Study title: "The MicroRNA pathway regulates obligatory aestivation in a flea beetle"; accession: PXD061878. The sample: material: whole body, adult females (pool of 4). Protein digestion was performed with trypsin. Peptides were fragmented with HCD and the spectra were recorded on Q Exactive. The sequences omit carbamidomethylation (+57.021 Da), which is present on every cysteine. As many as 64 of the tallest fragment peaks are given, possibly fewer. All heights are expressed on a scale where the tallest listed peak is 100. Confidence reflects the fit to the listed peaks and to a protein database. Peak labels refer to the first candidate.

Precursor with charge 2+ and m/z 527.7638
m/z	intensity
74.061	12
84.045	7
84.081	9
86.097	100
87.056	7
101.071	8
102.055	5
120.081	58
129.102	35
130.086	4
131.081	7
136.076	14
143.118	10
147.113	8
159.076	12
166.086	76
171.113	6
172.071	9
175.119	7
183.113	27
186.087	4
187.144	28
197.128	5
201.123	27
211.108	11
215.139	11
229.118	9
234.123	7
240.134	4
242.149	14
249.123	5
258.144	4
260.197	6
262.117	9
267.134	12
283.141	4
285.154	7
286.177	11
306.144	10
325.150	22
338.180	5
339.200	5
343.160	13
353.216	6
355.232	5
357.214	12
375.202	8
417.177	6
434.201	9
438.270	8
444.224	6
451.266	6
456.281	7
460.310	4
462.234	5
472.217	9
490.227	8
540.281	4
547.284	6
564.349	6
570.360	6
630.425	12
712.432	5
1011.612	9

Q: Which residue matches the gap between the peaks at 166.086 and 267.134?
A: For a gap of 101.048, the match is threonine (T), with residue mass 101.048.

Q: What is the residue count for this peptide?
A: Residue count: 9.

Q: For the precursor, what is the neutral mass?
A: 1053.513 Da, found by subtracting 1.00728 from the m/z and multiplying the difference by 2.

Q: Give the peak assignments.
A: y1 +F 166.086 | y2 +T 267.134 | b2 +EV 229.118 | b3 +N 343.160 | b4 +F 490.227 | y2-H2O 249.123 | y3-H2O 306.144 | y4-H2O 434.201 | y5-H2O 547.284 | b2-H2O 211.108 | b3-H2O 325.150 | b4-H2O 472.217 | a1 102.055 | a2 201.123 | a4 462.234 | GT-CO internal 131.081 | GT internal 159.076 | QG internal 186.087 | NF-CO internal 234.123 | LQ internal 242.149 | NF internal 262.117 | NFL internal 375.202 | immonium T 74.061 | immonium E-H2O 84.045 | immonium L/I 86.097 | immonium N 87.056 | immonium Q 101.071 | immonium F 120.081

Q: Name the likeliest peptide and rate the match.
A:
* EVNFLQGTF (prob. 99%)